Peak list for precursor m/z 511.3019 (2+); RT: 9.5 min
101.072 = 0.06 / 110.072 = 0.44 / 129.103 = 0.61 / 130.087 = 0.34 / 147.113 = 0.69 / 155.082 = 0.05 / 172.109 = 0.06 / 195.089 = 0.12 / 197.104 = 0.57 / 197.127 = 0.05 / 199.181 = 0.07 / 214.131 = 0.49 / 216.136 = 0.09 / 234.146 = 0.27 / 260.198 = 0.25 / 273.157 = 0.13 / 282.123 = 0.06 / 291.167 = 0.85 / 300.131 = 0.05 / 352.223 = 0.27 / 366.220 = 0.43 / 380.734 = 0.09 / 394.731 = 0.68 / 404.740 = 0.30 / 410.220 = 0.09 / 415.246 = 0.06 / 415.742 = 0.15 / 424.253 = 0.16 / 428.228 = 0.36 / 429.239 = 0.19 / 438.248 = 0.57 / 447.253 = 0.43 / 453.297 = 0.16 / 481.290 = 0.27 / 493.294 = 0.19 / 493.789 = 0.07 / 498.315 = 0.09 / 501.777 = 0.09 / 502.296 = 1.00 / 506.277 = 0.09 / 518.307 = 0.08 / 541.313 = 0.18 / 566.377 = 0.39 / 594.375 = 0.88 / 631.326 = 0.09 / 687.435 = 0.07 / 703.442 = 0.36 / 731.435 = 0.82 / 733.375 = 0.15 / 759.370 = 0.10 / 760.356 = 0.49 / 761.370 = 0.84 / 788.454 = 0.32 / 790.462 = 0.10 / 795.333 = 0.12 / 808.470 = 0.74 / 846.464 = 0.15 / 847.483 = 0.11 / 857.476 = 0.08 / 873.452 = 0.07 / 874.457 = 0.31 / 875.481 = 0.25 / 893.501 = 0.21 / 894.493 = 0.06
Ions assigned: {"147.113": "y1 +K", "234.146": "y2 +S", "291.167": "y3 +G", "428.228": "y4 +H", "541.313": "y5 +L", "808.470": "y8 +PGI", "404.740": "y8++", "214.131": "b2 +GR", "481.290": "b5 +PGI", "594.375": "b6 +L", "731.435": "b7 +H", "366.220": "b7++", "788.454": "b8 +G", "394.731": "b8++", "875.481": "b9 +S", "438.248": "b9++", "129.103": "y1-H2O", "130.087": "y1-NH3", "216.136": "y2-H2O", "273.157": "y3-H2O", "410.220": "y4-H2O", "790.462": "y8-H2O", "197.104": "b2-NH3", "857.476": "b9-H2O", "429.239": "b9-H2O++", "453.297": "a5", "566.377": "a6", "703.442": "a7", "502.296": "precursor-H2O++", "155.082": "int(PG)", "195.089": "int(HG)", "282.123": "int(HGS)", "518.307": "int(PGILH)", "110.072": "immonium H"}
Top candidate: GRPGILHGSK
Conf.: high, 99%
Other candidates: none
Formula: C44H76N16O12
Theoretical neutral mass: 1020.5829 Da
Precursor error: +6.2 ppm
Bonds covered: 6 of 9
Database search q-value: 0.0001
Neutral mass: 1020.589 Da
Order taken from the database: G1-R2, P3-I5

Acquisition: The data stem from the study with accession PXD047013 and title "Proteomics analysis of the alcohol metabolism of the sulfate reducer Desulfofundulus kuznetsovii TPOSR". Sample source (organism): Desulfofundulus sp. TPOSR. Sample details: strain: TPOSR (DSM 110707); genome: GCF_011393055.1; material: cells; treatment: lactate (20 mM) as electron donor; time: mid-exponential phase. Digestion: trypsin. Measured on Orbitrap Exploris 480 (HCD).